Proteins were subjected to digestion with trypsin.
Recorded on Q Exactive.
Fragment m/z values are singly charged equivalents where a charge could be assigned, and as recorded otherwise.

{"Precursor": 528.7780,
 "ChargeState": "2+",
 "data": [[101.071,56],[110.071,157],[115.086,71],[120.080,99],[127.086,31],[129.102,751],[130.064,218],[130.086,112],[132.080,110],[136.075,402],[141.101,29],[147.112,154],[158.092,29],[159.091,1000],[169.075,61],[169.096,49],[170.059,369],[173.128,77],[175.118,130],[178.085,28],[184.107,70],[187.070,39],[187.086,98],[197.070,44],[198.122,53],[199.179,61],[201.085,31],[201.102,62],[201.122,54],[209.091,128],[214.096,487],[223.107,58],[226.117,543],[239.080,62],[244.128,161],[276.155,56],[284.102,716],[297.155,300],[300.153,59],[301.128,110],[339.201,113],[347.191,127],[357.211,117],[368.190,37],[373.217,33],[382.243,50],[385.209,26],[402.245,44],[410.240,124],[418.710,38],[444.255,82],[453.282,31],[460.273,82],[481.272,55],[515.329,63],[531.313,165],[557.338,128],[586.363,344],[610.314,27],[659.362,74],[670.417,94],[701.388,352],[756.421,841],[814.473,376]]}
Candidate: WNPQALAEK
Confidence in the match: 99%
Modifications: none | Monoisotopic mass: 1055.5400 Da | Mass error: +1.4 ppm | Share of listed intensity explained: 45% | Bonds covered: 7 of 8 | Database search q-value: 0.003 | Precursor neutral mass: 1055.541 Da
Peak annotations: 159.091 is immonium W | 756.421 is y7 | 129.102 is y1-H2O | 284.102 is b2-NH3 | 297.155 is int(PQA) | 531.313 is y5 | 147.112 is y1 | 347.191 is y3 | 410.240 is int(PQAL) | 130.086 is y1-NH3 | 301.128 is b2 | 460.273 is y4 | 659.362 is y6 | 276.155 is y2 | 101.071 is immonium Q | 481.272 is int(PQALA) | 610.314 is int(PQALAE) | 385.209 is int(ALAE)